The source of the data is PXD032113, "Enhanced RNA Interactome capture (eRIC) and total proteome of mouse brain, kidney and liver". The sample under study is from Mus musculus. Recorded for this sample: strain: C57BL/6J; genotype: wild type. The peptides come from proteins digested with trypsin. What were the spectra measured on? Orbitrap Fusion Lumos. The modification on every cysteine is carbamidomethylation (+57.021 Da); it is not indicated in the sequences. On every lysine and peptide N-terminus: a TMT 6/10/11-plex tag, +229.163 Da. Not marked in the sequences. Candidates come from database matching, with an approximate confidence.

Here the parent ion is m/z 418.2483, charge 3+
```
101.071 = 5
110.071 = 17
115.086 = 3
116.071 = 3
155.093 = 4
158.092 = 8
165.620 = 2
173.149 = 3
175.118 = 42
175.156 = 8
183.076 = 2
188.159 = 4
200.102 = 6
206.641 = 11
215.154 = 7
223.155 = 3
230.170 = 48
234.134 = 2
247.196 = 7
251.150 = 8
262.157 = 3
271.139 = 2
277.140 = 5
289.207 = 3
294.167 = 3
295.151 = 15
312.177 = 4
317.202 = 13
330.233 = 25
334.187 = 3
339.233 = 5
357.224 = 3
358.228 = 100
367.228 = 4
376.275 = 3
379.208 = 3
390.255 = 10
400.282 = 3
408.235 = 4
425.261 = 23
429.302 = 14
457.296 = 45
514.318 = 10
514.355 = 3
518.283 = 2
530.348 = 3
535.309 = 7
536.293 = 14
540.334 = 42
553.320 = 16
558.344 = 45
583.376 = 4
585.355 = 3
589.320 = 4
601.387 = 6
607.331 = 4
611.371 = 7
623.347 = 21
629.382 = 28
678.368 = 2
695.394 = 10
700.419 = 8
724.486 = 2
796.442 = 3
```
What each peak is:
175.118,y1
312.177,y2
425.261,y3
553.320,y4
695.394,y6
796.442,y7
358.228,b1
457.296,b2
558.344,b3
629.382,b4
700.419,b5
158.092,y1-NH3
294.167,y2-H2O
295.151,y2-NH3
408.235,y3-NH3
535.309,y4-H2O
536.293,y4-NH3
607.331,y5-NH3
678.368,y6-NH3
540.334,b3-H2O
611.371,b4-H2O
330.233,a1
429.302,a2
530.348,a3
601.387,a4
200.102,int AQ
223.155,int LH-CO
251.150,int LH
271.139,int AAQ
379.208,int QLH
101.071,immonium Q
110.071,immonium H
230.170,cleaved tag
Putative IDs:
1. QVTAAQLHR: 0.99
Intensity explained: 78% | Precursor neutral mass: 1251.723 Da | Stretches of unproven order: none